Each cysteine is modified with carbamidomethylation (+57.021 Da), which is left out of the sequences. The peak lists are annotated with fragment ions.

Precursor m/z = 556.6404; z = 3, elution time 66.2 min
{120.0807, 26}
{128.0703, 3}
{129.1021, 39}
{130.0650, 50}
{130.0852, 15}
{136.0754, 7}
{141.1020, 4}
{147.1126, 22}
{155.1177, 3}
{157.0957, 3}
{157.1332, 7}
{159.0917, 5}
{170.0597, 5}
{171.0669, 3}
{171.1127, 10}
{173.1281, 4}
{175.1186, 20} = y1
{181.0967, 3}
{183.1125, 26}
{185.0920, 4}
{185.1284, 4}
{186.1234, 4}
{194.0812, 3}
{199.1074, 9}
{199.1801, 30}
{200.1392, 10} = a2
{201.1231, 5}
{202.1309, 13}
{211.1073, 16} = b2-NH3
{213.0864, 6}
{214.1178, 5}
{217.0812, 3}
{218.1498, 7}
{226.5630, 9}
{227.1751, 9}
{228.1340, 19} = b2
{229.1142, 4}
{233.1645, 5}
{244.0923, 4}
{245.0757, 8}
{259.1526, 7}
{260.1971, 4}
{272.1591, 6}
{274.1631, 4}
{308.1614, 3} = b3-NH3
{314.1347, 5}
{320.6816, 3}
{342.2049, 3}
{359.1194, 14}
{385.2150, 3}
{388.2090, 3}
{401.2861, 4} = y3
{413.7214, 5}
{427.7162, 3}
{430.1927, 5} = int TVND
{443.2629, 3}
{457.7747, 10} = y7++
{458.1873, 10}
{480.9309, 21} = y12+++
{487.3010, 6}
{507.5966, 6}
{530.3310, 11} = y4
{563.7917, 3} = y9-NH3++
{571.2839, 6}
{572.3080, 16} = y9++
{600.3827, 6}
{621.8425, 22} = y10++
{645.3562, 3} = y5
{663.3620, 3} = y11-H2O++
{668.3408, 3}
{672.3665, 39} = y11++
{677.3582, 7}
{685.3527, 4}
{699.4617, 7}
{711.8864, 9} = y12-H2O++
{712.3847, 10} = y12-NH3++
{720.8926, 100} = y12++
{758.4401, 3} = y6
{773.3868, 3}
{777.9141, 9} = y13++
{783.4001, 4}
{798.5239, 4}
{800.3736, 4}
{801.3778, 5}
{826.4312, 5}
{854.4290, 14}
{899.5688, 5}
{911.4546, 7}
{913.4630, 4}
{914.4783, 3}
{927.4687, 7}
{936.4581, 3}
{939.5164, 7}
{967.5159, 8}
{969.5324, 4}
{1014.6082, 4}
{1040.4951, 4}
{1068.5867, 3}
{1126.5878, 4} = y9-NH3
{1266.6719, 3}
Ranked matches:
* LNPTVNDRLDEILR (high)
Monoisotopic mass: 1666.9002 Da
Precursor error: -0.5 ppm
Matched intensity: 37%
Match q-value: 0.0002
From protein: ABC transporter periplasmic binding protein, thiB subfamily (Ferpe_0223, H9UA31)
Location: 306-319
Observed mass: 1666.899 Da
Order taken from the database: N6-D7

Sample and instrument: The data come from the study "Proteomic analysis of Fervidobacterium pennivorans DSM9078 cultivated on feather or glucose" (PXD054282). Biological source: Fervidobacterium pennivorans DSM 9078. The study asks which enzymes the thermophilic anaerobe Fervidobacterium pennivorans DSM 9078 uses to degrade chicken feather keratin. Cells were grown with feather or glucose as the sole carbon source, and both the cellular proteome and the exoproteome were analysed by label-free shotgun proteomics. Conditions of this sample: strain: DSM 9078; genome: CP003260. The protein sample was treated with trypsin for digestion. The instrument was Orbitrap Exploris 480.